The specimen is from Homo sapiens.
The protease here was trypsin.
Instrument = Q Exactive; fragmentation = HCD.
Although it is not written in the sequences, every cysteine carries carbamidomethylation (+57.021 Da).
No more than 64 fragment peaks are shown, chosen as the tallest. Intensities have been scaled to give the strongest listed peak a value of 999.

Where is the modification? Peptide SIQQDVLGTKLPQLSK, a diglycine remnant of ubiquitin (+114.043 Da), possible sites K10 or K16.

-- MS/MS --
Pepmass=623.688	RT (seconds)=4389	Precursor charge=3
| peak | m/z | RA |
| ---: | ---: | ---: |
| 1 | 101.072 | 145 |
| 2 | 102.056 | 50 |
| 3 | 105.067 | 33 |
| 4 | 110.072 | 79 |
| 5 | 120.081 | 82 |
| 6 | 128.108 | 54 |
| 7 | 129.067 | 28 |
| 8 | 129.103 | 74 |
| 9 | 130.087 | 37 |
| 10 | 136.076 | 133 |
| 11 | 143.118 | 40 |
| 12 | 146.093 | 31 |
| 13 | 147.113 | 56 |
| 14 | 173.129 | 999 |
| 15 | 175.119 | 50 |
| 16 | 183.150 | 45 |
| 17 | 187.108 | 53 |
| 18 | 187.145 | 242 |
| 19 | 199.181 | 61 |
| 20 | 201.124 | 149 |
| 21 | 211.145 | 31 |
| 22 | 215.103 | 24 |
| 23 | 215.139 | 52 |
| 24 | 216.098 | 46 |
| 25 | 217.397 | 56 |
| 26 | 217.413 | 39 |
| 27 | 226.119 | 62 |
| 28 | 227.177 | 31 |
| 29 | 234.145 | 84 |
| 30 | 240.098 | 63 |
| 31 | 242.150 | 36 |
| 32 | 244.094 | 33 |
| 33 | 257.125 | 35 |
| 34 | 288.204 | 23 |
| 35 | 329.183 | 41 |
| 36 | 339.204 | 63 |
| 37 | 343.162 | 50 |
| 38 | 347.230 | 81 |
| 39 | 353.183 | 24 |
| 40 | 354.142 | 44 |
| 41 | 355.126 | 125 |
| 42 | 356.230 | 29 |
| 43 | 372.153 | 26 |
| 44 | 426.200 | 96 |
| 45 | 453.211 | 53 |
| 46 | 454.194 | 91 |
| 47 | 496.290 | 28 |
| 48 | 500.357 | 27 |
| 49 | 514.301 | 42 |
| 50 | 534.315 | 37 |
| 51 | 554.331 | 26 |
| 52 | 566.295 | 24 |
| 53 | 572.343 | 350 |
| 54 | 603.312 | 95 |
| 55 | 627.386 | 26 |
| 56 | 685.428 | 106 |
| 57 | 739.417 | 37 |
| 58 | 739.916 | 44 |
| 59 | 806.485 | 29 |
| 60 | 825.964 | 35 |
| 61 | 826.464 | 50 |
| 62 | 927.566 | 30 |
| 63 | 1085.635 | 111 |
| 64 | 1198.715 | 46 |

The assignment to K10 agrees with y2 at 234.145, y5 at 572.343 and y6 at 685.428, while the assignment to K16 does not. Answer: K10 (SIQQDVLGTK(+114.04)LPQLSK).

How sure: secure, 99%
Marked peaks: 147.113 y1, 234.145 y2, 347.230 y3, 572.343 y5, 685.428 y6, 927.566 y7, 1085.635 y9, 1198.715 y10, 201.124 b2, 329.183 b3, 129.103 y1-18, 130.087 y1-17, 554.331 y5-18, 534.315 y9-18(2+), 825.964 y14-18(2+), 826.464 y14-17(2+), 173.129 a2, 183.150 int LP-28, 187.108 int DV-28, 211.145 int LP, 215.103 int DV, 216.098 int QD-28, 226.119 int PQ, 242.150 int IQ, 244.094 int QD, 257.125 int QQ, 339.204 int LPQ, 343.162 int QDV, 356.230 int K(+114.04)L, 372.153 int QQD, 514.301 int LGTK(+114.04), 101.072 immonium Q